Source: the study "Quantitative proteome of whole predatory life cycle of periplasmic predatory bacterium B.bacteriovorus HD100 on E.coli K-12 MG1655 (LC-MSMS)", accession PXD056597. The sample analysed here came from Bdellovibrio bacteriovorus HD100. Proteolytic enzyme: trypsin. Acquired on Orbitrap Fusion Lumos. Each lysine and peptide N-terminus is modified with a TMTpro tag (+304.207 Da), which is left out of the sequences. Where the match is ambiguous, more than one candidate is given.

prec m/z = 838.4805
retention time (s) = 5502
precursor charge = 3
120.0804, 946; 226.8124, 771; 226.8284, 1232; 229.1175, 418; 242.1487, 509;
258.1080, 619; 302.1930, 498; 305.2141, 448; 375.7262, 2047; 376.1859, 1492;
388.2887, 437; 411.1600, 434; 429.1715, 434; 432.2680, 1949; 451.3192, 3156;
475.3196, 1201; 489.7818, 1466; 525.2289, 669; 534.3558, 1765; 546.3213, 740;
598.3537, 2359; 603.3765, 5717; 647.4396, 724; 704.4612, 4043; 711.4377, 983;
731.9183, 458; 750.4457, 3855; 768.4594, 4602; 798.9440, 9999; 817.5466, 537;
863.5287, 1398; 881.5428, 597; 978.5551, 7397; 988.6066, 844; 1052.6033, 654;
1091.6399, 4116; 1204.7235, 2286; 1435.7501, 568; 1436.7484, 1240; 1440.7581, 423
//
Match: GLQFLDLIQEGNIGLM[+15.9949]K
Confidence: 99%
PTMs: oxidation on M16; Chemical formula: C101[13C]14H191N23[15N]4O32S; Theoretical neutral mass: 2512.4220 Da; Bond coverage: 13 of 16; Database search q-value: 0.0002
Ion assignments: b6 = 978.5551; b3 = 603.3765; y4 = 768.4594; b7 = 1091.6399; y4-CH4SO = 704.4612; b4 = 750.4457; y1 = 451.3192; y2 = 598.3537; b8 = 1204.7235; y2-CH4SO = 534.3558; int(FLD) = 376.1859; y6-NH3++ = 489.7818; b5 = 863.5287; b2 = 475.3196; y3 = 711.4377; immonium F = 120.0804; y7-CH4SO = 988.6066; y3-CH4SO = 647.4396; y7 = 1052.6033; int(QE) = 258.1080; y5 = 881.5428; y5-CH4SO = 817.5466; int(LQ) = 242.1487; intact tag = 305.2141; int(QEGN) = 429.1715; int(LD) = 229.1175